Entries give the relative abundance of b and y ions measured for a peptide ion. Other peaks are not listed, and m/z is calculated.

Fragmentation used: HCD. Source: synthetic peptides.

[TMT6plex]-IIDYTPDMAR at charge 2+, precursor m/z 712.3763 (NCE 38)
175.119; 56% y1 | 246.156; 7% y2 | 343.254; 58% b1 |
377.197; 100% y3 | 456.338; 19% b2 | 492.223; 2% y4 |
571.365; 70% b3 | 589.276; 14% y5 | 734.429; 25% b4 |
835.476; 24% b5 | 853.387; 49% y7 | 968.414; 12% y8 |
1047.556; 21% b7 | 1081.498; 19% y9 | 1178.596; 2% b8

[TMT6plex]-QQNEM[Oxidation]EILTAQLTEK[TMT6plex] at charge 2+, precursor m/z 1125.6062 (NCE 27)
358.229; 63% b1 | 376.276; 100% y1 | 486.287; 34% b2 |
505.318; 49% y2 | 600.330; 20% b3 | 606.366; 63% y3 |
719.450; 51% y4 | 729.373; 54% b4 | 847.509; 43% y5 |
918.546; 54% y6 | 1005.451; 26% b6 | 1019.593; 71% y7 |
1118.535; 71% b7 | 1132.677; 63% y8 | 1231.619; 31% b8 |
1245.762; 20% y9 | 1332.667; 11% b9 | 1374.804; 11% y10 |
1403.704; 9% b10 | 1531.762; 11% b11

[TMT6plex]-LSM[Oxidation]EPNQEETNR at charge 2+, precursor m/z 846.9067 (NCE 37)
175.119; 36% y1 | 289.162; 9% y2 | 343.254; 63% b1 |
390.210; 31% y3 | 430.286; 35% b2 | 494.228; 2% y8(2+) |
519.252; 31% y4 | 577.322; 7% b3 | 648.295; 7% y5 |
706.364; 25% b4 | 776.353; 8% y6 | 803.417; 1% b5 |
890.396; 5% y7 | 917.460; 4% b6 | 987.449; 100% y8 |
1045.519; 3% b7 | 1116.492; 17% y9 | 1263.527; 1% y10 |
1303.604; 3% b9 | 1350.559; 7% y11 | 1404.651; 1% b10

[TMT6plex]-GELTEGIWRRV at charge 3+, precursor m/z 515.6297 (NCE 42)
274.187; 11% y2 | 287.192; 10% b1 | 308.688; 2% y4(2+) |
393.740; 31% y6(2+) | 416.234; 100% b2 | 430.288; 1% y3 |
458.262; 3% y7(2+) | 508.785; 3% y8(2+) | 529.318; 59% b3 |
565.327; 7% y9(2+) | 616.368; 1% y4 | 629.849; 3% y10(2+) |
630.366; 32% b4 | 636.351; 10% b9(2+) | 759.409; 14% b5 |
786.473; 3% y6 | 816.430; 23% b6 | 915.516; 2% y7 |
929.514; 3% b7 | 1016.564; 2% y8

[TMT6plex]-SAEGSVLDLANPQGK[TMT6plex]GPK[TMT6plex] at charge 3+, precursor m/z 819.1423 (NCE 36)
317.202; 13% b1 | 376.276; 17% y1 | 388.239; 12% b2 |
444.308; 6% y4(2+) | 472.818; 15% y5(2+) | 473.328; 24% y2 |
517.282; 23% b3 | 530.350; 37% y3 | 536.848; 2% y6(2+) |
574.303; 10% b4 | 585.374; 100% y7(2+) | 642.395; 23% y8(2+) |
661.335; 36% b5 | 677.914; 9% y9(2+) | 734.456; 25% y10(2+) |
760.404; 48% b6 | 791.969; 5% y11(2+) | 848.512; 5% y12(2+) |
873.488; 17% b7 | 887.608; 6% y4 | 898.046; 2% y13(2+) |
941.562; 3% y14(2+) | 944.629; 29% y5 | 963.538; 11% b15(2+) |
970.073; 5% y15(2+) | 988.515; 92% b8 | 992.049; 5% b16(2+) |
1034.594; 3% y16(2+) | 1040.576; 2% b17(2+) | 1070.112; 3% y17(2+) |
1072.688; 7% y6 | 1101.599; 20% b9 | 1169.741; 44% y7 |
1172.636; 21% b10 | 1283.784; 12% y8 | 1286.679; 26% b11 |
1354.821; 7% y9 | 1467.905; 2% y10 | 1511.790; 1% b13 |
1582.932; 2% y11 | 1696.016; 1% y12

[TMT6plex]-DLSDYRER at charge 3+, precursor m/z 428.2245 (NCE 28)
175.119; 2% y1 | 304.162; 1% y2 | 312.167; 100% y4(2+) |
345.197; 2% b1 | 458.281; 1% b2 | 469.738; 3% y7(2+) |
554.777; 1% b7(2+) | 660.340; 30% b4

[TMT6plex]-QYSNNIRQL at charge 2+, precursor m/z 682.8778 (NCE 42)
132.102; 5% y1 | 260.160; 7% y2 | 358.229; 93% b1 |
416.262; 18% y3 | 521.292; 48% b2 | 529.346; 14% y4 |
553.301; 35% b7(2+) | 608.324; 35% b3 | 617.331; 8% b8(2+) |
643.389; 8% y5 | 722.367; 62% b4 | 757.432; 12% y6 |
836.410; 100% b5 | 844.464; 23% y7 | 949.494; 27% b6 |
1007.527; 30% y8

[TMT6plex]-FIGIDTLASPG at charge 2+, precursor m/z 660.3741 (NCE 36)
173.092; 100% y2 | 260.124; 17% y3 | 377.239; 11% b1 |
490.323; 12% b2 | 547.344; 20% b3 | 660.428; 22% b4 |
775.455; 37% b5 | 876.503; 44% b6 | 989.587; 19% b7 |
1060.624; 15% b8 | 1147.656; 8% b9

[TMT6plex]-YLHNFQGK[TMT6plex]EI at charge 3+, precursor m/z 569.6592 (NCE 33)
132.102; 2% y1 | 322.192; 47% b3(2+) | 379.213; 100% b4(2+) |
393.234; 10% b1 | 452.748; 46% b5(2+) | 506.318; 34% b2 |
516.777; 19% b6(2+) | 545.288; 5% b7(2+) | 601.330; 3% y8(2+) |
618.402; 8% y3 | 643.377; 27% b3 | 675.424; 62% y4 |
757.419; 8% b4 | 803.482; 33% y5 | 904.488; 4% b5 |
950.551; 14% y6 | 1064.594; 5% y7

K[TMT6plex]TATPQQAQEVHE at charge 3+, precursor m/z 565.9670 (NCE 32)
148.060; 22% y1 | 285.119; 71% y2 | 384.188; 19% y3 |
428.758; 8% b6(2+) | 459.313; 22% b2 | 513.230; 11% y4 |
528.306; 6% b8(2+) | 530.350; 54% b3 | 533.252; 41% y9(2+) |
631.398; 100% b4 | 641.289; 10% y5 | 712.326; 30% y6 |
840.385; 17% y7 | 1065.496; 18% y9

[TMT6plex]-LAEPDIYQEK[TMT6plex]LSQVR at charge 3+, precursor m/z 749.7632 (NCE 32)
175.119; 38% y1 | 274.187; 5% y2 | 343.254; 32% b1 |
402.246; 3% y3 | 414.291; 18% b2 | 480.314; 25% y6(2+) |
489.278; 9% y4 | 543.334; 55% b3 | 544.835; 6% y7(2+) |
602.362; 8% y5 | 608.864; 9% y8(2+) | 690.396; 10% y9(2+) |
746.938; 100% y10(2+) | 755.414; 61% b5 | 804.451; 2% y11(2+) |
823.464; 15% b10(2+) | 852.978; 54% y12(2+) | 868.498; 18% b6 |
880.006; 10% b11(2+) | 917.499; 9% y13(2+) | 923.522; 6% b12(2+) |
953.018; 30% y14(2+) | 959.620; 3% y6 | 987.551; 11% b13(2+) |
1031.561; 5% b7 | 1037.085; 19% b14(2+) | 1088.662; 4% y7 |
1159.620; 1% b8 | 1216.721; 4% y8 | 1288.662; 3% b9 |
1379.784; 2% y9 | 1704.948; 2% y12

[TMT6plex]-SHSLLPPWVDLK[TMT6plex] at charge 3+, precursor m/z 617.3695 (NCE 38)
227.634; 4% b2(2+) | 271.150; 22% b3(2+) | 317.202; 3% b1 |
327.692; 23% b4(2+) | 376.276; 22% y1 | 384.234; 19% b5(2+) |
432.761; 11% b6(2+) | 445.271; 1% y5(2+) | 454.261; 10% b2 |
481.287; 3% b7(2+) | 489.360; 36% y2 | 493.797; 18% y6(2+) |
541.293; 33% b3 | 542.324; 100% y7(2+) | 574.327; 1% b8(2+) |
604.387; 43% y3 | 654.377; 53% b4 | 703.455; 31% y4 |
767.461; 53% b5 | 889.534; 12% y5 | 986.587; 19% y6 |
1083.640; 5% y7

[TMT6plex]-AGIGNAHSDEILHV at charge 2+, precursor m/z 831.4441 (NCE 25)
255.145; 79% y2 | 301.207; 5% b1 | 358.229; 2% b2 |
368.229; 25% y3 | 471.313; 7% b3 | 481.313; 5% y4 |
526.770; 4% b9(2+) | 528.334; 2% b4 | 591.291; 36% b10(2+) |
610.356; 6% y5 | 642.377; 2% b5 | 647.833; 57% b11(2+) |
704.375; 64% b12(2+) | 713.414; 5% b6 | 725.383; 2% y6 |
772.905; 100% b13(2+) | 812.415; 3% y7 | 850.473; 7% b7 |
937.505; 4% b8 | 949.474; 3% y8 | 1052.532; 11% b9 |
1181.575; 7% b10 | 1191.575; 3% y11 | 1294.659; 22% b11 |
1407.743; 38% b12